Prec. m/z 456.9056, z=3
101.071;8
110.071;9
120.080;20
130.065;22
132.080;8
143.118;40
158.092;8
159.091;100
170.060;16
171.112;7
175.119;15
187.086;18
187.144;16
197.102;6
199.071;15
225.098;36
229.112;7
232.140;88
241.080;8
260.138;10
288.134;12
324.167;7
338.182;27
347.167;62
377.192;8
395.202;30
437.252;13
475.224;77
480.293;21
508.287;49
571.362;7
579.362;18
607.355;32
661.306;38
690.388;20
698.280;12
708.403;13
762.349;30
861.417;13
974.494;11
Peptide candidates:
- AVSHLVTWQDGR 0.99
Precursor mass error: +0.3 ppm
Cleavages seen: 9 of 11
Identified fragments: imm W (159.09), y2 (232.14), y4 (475.22), y3 (347.17), b5 (508.29), a2 (143.12), y5 (661.31), int SH (225.10), b6 (607.36), b4 (395.20), y6 (762.35), int SHL (338.18), a5 (480.29), b7-H2O (690.39), a6 (579.36), y1 (175.12), y7 (861.42), int VSHL (437.25), b7 (708.40), int TW (288.13), y8 (974.49), int TW-CO (260.14), imm H (110.07), y1-NH3 (158.09), b4-H2O (377.19), imm Q (101.07), int VSH (324.17), b2 (171.11), y4-H2O^2 (229.11), int SH-CO (197.10)

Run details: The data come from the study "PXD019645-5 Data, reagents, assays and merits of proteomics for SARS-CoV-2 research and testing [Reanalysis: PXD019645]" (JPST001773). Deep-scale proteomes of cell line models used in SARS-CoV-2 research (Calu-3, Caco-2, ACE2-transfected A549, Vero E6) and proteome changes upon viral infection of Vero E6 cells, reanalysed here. Protein cleavage by trypsin. Source instrument: Orbitrap Fusion Lumos.